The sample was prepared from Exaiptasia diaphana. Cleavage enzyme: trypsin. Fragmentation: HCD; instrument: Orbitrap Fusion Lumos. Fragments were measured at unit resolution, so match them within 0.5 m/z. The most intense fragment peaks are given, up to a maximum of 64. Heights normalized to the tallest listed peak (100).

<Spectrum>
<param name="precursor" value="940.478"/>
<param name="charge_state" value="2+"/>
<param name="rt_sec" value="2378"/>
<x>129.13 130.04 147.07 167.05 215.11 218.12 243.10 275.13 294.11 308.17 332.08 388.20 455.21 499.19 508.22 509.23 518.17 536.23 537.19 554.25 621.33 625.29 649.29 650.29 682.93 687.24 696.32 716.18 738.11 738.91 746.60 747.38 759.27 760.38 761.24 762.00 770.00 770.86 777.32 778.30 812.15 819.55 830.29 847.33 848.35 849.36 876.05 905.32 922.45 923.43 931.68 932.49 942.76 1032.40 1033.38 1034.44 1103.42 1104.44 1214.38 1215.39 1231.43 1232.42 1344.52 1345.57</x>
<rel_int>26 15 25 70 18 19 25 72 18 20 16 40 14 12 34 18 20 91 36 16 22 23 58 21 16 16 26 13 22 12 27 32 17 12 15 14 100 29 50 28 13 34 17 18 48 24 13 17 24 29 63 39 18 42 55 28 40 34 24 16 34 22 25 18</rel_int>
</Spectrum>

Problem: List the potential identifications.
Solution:
- EIVH[Carbamidomethyl]LQAGQC[Carbamidomethyl]GNQIGAK, probability 90%

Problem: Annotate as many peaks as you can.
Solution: y14^2+ 770.00, b4 536.23, y3 275.13, prec-H2O^2+ 931.68, b5 649.29, b9 1033.38, b6 777.32, b7 848.35, y10 1032.40, y4 388.20, y11 1103.42, b4 isotope 537.19, y11 isotope 1104.44, y12 1231.43, y15^2+ 819.55, b6 isotope 778.30, b9 isotope 1034.44, b2 243.10, y1 147.07, y13 1344.52, b7 isotope 849.36, a5 621.33, y12 isotope 1232.42, b5 isotope 650.29, b4-H2O 518.17, y2 218.12, y8 847.33, a2 215.11, y13 isotope 1345.57, b8 905.32, b7-H2O or y8-NH3 830.29, b6-H2O 759.27, b12^2+ 682.93, y7 687.24, y16^2+ 876.05, y5-NH3 499.19

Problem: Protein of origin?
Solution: Tubulin beta chain (A0A913XJU2), residues 3 to 19; it is shared, with other genes numbering 2.